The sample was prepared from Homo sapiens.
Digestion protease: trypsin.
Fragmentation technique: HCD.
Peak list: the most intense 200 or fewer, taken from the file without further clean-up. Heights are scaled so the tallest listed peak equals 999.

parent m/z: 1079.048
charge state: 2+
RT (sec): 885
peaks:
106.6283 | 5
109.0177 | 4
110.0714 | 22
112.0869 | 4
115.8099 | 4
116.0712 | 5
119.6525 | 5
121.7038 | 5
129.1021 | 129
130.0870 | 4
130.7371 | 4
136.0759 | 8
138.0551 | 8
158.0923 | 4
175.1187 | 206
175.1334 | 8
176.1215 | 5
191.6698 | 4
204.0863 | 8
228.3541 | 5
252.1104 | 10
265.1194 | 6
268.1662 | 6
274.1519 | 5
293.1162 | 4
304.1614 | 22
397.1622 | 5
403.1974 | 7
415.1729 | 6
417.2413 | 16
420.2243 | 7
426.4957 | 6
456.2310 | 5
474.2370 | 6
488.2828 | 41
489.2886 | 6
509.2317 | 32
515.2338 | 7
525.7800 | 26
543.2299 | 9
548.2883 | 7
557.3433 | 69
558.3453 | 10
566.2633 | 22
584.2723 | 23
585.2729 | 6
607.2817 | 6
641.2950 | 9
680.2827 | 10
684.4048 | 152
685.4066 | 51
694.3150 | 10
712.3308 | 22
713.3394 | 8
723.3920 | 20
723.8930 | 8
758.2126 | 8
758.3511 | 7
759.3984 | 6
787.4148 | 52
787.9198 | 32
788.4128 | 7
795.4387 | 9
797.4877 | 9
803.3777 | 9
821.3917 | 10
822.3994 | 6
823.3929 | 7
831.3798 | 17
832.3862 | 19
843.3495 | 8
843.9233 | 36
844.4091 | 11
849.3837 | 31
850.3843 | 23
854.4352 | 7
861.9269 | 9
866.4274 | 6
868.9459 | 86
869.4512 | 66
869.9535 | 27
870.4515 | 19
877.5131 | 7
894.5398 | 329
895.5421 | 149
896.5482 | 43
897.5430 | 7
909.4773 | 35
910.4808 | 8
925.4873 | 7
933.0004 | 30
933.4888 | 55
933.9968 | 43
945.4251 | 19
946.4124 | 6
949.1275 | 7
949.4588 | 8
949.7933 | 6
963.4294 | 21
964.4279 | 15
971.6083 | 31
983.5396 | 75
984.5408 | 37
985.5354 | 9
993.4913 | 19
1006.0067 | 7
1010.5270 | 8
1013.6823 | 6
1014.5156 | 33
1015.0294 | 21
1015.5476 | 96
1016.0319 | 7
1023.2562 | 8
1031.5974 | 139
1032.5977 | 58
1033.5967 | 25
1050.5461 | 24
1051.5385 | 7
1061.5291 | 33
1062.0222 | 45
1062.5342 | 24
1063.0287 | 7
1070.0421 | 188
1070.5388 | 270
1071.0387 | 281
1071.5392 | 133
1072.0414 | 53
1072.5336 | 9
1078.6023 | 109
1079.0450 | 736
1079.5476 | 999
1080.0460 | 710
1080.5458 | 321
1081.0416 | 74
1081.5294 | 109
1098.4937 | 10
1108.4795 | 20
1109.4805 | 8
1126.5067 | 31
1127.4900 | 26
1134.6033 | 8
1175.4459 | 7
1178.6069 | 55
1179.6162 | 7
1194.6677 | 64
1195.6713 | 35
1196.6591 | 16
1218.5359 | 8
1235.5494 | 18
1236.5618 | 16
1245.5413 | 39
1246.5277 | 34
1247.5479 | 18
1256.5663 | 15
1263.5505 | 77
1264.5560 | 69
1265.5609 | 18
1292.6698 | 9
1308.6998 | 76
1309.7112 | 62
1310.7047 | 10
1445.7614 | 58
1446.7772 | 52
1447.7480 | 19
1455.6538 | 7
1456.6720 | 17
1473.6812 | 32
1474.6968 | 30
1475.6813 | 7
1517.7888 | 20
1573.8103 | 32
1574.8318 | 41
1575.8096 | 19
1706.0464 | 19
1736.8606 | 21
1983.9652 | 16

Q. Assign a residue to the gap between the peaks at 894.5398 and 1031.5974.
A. That is a gap of 137.0576, so it matches histidine (H) (residue mass 137.0589).

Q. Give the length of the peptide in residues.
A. 18 residues in total.

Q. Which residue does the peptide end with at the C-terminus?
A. Arginine, R.

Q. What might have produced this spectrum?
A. EYKYGAHNYHPLPVALER - confident

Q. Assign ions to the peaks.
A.
ion	m/z
imm. H	110.0714
imm. R-NH3	112.0869
imm. Y	136.0759
y1-NH3	158.0923
y1	175.1187
y1 iso1	176.1215
int. HN	252.1104
a2	265.1194
int. PVA	268.1662
b2	293.1162
y2	304.1614
b3-H2O	403.1974
int. HNY	415.1729
y3	417.2413
int. KYGA	420.2243
y4	488.2828
y4 iso1	489.2886
b4-H2O	566.2633
b4	584.2723
b4 iso1	585.2729
b5	641.2950
y6	684.4048
y6 iso1	685.4066
b6-H2O	694.3150
b6	712.3308
b6 iso1	713.3394
y12++	723.3920
y12++ iso1	723.8930
y14++	787.4148
y14++ iso1	787.9198
y7	797.4877
a7	821.3917
a7 iso1	822.3994
b7-H2O	831.3798
b7	849.3837
b7 iso1	850.3843
b15-H2O++	861.9269
y15++	868.9459
y15++ iso1	869.4512
y15++ iso2	869.9535
y15++ iso3	870.4515
y8-NH3	877.5131
y8	894.5398
y8 iso1	895.5421
y8 iso2	896.5482
y16++	933.0004
b8-H2O	945.4251
b8-NH3	946.4124
b8	963.4294
b8 iso1	964.4279
y17-NH3++	1006.0067
y17++	1014.5156
y9	1031.5974
y9 iso1	1032.5977
y9 iso2	1033.5967
prec-H2O++	1070.0421
prec-NH3++	1070.5388
prec-NH3++ iso1	1071.0387
prec-NH3++ iso2	1071.5392
prec-NH3++ iso3	1072.0414
prec++	1079.0450
prec++ iso1	1079.5476
prec++ iso2	1080.0460
prec++ iso3	1080.5458
a9	1098.4937
b9-H2O	1108.4795
b9-H2O iso1	1109.4805
b9	1126.5067
y10	1194.6677
y10 iso1	1195.6713
a10	1235.5494
a10 iso1	1236.5618
b10-H2O	1245.5413
b10-NH3	1246.5277
b10	1263.5505
b10 iso1	1264.5560
b10 iso2	1265.5609
y11	1308.6998
y11 iso1	1309.7112
y11 iso2	1310.7047
y12	1445.7614
y12 iso1	1446.7772
b12-NH3	1456.6720
b12	1473.6812
b12 iso1	1474.6968
y14	1573.8103
y15	1736.8606

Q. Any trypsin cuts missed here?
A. The peptide has 1, after K3.

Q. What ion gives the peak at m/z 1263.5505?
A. m/z 1263.5505 corresponds to b10, i.e. the first 10 residues (EYKYGAHNYH), charge 1+.